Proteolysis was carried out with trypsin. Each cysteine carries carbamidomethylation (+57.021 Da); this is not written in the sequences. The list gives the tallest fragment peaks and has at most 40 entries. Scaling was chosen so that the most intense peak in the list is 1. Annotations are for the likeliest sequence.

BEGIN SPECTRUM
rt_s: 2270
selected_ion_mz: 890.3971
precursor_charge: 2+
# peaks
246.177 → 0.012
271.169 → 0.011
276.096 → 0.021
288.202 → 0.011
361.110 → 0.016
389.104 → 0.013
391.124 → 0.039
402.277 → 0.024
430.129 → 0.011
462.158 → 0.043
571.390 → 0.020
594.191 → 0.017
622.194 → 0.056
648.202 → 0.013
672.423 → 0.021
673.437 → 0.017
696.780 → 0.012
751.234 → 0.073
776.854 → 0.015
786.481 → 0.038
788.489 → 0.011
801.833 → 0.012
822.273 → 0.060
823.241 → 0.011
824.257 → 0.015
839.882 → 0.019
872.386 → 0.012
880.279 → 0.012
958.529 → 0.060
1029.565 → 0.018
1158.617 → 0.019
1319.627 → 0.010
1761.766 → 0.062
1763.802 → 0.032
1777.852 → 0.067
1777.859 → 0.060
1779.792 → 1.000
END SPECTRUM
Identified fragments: 288.202 [y2], 571.390 [y5], 786.481 [y7], 958.529 [y9], 1029.565 [y10], 1158.617 [y11], 391.124 [b3], 622.194 [b5], 751.234 [b6], 822.273 [b7], 1779.792 [parent]
Candidates:
1. (carb)-TMDACEAGDNTGLLLR, probability 0.85
Mods: carbamylation on the N-terminus; Elemental formula: C70H118N22O28S2; Calculated mass: 1778.7927 Da; Matched intensity: 71%; Bonds covered: 7 of 15; Stretches of unproven order: T1-D3, A4-C5, G8-D9, N10-T11, G12-L14, L15-R16